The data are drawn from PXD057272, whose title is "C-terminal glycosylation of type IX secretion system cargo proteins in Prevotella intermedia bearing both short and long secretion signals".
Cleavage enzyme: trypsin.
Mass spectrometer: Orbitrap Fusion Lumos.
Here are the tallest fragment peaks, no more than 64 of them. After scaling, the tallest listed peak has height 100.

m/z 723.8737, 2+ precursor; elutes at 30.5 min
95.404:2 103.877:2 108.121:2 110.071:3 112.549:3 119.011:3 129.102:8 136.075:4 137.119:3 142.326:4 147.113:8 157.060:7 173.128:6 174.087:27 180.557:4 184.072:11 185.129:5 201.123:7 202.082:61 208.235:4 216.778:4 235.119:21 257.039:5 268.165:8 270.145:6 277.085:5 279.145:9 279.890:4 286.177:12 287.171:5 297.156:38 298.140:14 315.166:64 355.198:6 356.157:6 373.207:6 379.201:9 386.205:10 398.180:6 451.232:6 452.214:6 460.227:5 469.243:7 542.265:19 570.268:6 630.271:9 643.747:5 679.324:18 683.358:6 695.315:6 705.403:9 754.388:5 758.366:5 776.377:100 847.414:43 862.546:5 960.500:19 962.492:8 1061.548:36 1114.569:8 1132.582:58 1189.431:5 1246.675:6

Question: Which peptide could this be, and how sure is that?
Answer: NSIATIAPHYTMK
Certainty: almost certain

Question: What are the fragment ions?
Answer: 110.071 is imm(H); 129.102 is y1-H2O; 136.075 is imm(Y); 147.113 is y1; 173.128 is int. SI-CO; 174.087 is a2; 184.072 is b2-H2O; 185.129 is int. IA; 201.123 is int. SI; 202.082 is b2; 235.119 is int. PH; 268.165 is int. IAT-H2O; 286.177 is int. IAT; 287.171 is a3; 297.156 is b3-H2O; 298.140 is b3-NH3; 315.166 is b3; 373.207 is int. SIAT; 379.201 is y3; 386.205 is b4; 398.180 is int. PHY; 469.243 is b5-H2O; 542.265 is y4; 630.271 is int. PHYTM; 679.324 is y5; 758.366 is y6-H2O; 776.377 is y6; 847.414 is y7; 960.500 is y8; 1061.548 is y9; 1114.569 is y10-H2O; 1132.582 is y10

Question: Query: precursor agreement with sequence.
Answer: Theoretical m/z = 723.8741, thus error = -0.6 ppm.

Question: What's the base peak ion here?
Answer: That's y6 at m/z 776.377, in other words the last 6 residues (PHYTMK), charge 1+.